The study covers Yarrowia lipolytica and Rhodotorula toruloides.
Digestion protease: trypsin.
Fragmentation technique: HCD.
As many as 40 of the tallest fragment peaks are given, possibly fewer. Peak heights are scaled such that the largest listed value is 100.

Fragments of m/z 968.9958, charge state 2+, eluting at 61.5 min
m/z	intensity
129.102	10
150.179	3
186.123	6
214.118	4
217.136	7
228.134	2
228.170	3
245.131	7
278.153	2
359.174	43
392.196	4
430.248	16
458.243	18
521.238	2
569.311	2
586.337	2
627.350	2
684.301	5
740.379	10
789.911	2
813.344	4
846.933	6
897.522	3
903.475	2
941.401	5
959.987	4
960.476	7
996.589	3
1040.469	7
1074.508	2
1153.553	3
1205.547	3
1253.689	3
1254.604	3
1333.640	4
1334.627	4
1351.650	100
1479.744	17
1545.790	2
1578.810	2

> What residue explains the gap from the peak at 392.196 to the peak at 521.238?
The spacing comes out at 129.042. That corresponds to glutamate (E), residue mass 129.043.

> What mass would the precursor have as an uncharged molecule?
Take the m/z, subtract 1.00728, multiply what remains by 2, and you get 1935.977 Da.

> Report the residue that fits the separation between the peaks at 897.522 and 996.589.
The observed gap, 99.067, agrees with the residue mass of valine (V), 99.068.

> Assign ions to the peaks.
278.153  y2 +MK
392.196  y3 +N
521.238  y4 +E
684.301  y5 +Y
813.344  y6 +E
941.401  y7 +Q
1040.469  y8 +V
1153.553  y9 +I
1254.604  y10 +T
1351.650  y11 +P
1479.744  y12 +K
740.379  y12++
1578.810  y13 +V
789.911  y13++
846.933  y14++ +N
903.475  y15++ +L
245.131  b2 +ML
359.174  b3 +N
458.243  b4 +V
586.337  b5 +K
897.522  b8 +PTI
996.589  b9 +V
1253.689  b11 +QE
627.350  b11++
1545.790  b13 +YE
129.102  y1-H2O
1333.640  y11-H2O
1334.627  y11-NH3
569.311  b5-NH3
217.136  a2
430.248  a4
959.987  prec-H2O++
960.476  prec-NH3++
186.123  internal NV-CO
214.118  internal NV
228.134  internal LN
228.170  internal VK

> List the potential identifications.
{"MLNVKPTIVQEYENMK": "secure"}

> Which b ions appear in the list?
b2, b3, b4, b5, b8, b9, b11 and b13.

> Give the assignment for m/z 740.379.
The peak at m/z 740.379 is the ion y12++, which here means the last 12 residues (KPTIVQEYENMK), charge 2+.

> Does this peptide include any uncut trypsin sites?
None.